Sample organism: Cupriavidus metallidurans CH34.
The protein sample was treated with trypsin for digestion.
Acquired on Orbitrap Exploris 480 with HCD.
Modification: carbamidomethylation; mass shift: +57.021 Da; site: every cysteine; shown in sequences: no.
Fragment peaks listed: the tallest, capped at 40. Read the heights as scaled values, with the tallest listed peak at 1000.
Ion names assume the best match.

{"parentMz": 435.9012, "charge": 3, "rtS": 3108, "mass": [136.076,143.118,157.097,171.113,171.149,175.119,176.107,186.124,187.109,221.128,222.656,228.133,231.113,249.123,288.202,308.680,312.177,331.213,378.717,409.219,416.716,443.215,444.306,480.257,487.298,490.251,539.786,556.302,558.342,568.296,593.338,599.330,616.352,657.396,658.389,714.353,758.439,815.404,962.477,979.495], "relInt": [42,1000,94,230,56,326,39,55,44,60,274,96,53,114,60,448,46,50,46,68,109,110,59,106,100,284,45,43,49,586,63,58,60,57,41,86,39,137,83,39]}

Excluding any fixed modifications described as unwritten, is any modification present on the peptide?
None.

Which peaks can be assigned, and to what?
143.118,a(2)
568.296,y(10)^2
308.680,y(5)^2
175.119,y(1)
490.251,y(8)^2
222.656,y(3)^2
171.113,b(2)
815.404,y(7)-NH3
249.123,internal FT
416.716,y(7)^2
228.133,b(3)
157.097,internal VG
714.353,y(6)-NH3
962.477,y(8)-NH3
616.352,y(5)
221.128,internal FT-CO
444.306,y(3)
599.330,y(5)-NH3
231.113,internal FT-H2O
539.786,y(9)^2
979.495,y(8)

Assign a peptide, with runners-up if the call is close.
AVGVFTDGDLRR [very strong]